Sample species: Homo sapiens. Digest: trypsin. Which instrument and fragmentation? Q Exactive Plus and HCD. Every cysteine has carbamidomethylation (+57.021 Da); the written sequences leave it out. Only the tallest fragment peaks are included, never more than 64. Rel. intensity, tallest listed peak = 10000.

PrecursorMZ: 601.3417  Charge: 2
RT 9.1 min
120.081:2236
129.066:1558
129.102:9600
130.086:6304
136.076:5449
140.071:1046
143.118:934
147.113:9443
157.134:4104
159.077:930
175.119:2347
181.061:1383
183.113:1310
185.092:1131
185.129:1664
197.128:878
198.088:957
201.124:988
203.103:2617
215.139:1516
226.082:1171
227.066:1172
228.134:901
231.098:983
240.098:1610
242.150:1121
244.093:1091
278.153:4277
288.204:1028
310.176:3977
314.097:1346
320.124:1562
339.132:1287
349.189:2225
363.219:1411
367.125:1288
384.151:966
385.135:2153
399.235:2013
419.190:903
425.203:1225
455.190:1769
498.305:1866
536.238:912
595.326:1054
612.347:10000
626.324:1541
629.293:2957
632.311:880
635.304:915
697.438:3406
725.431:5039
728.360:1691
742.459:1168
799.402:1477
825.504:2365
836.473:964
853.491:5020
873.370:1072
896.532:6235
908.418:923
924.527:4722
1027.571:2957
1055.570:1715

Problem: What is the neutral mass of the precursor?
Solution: 1200.669 Da. Working: subtract the proton mass 1.00728 from the m/z, then multiply by 2.

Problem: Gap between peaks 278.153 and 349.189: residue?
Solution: A residue mass of 71.037, that of alanine (A), matches the observed gap of 71.036.

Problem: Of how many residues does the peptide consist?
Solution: 10 residues.

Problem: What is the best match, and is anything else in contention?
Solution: RLEVNLQAMK
Confidence in the match: near certain

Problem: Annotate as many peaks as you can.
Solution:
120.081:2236 unassigned
129.066:1558 unassigned
129.102:9600 y1-18
130.086:6304 y1-17
136.076:5449 unassigned
140.071:1046 unassigned
143.118:934 unassigned
147.113:9443 y1
157.134:4104 unassigned
159.077:930 unassigned
175.119:2347 unassigned
181.061:1383 unassigned
183.113:1310 unassigned
185.092:1131 unassigned
185.129:1664 unassigned
197.128:878 unassigned
198.088:957 unassigned
201.124:988 unassigned
203.103:2617 unassigned
215.139:1516 unassigned
226.082:1171 unassigned
227.066:1172 unassigned
228.134:901 unassigned
231.098:983 unassigned
240.098:1610 unassigned
242.150:1121 unassigned
244.093:1091 unassigned
278.153:4277 y2
288.204:1028 unassigned
310.176:3977 unassigned
314.097:1346 unassigned
320.124:1562 unassigned
339.132:1287 unassigned
349.189:2225 y3
363.219:1411 b6(2+)
367.125:1288 unassigned
384.151:966 unassigned
385.135:2153 unassigned
399.235:2013 b3
419.190:903 unassigned
425.203:1225 unassigned
455.190:1769 unassigned
498.305:1866 b4
536.238:912 unassigned
595.326:1054 b5-17
612.347:10000 b5
626.324:1541 unassigned
629.293:2957 unassigned
632.311:880 unassigned
635.304:915 unassigned
697.438:3406 a6
725.431:5039 b6
728.360:1691 unassigned
742.459:1168 unassigned
799.402:1477 unassigned
825.504:2365 unassigned
836.473:964 unassigned
853.491:5020 b7
873.370:1072 unassigned
896.532:6235 a8
908.418:923 unassigned
924.527:4722 b8
1027.571:2957 y9-18
1055.570:1715 b9

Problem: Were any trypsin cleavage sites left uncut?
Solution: 1, on the C-terminal side of R1.

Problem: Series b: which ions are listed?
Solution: b3, b4, b5, b6, b7, b8 and b9.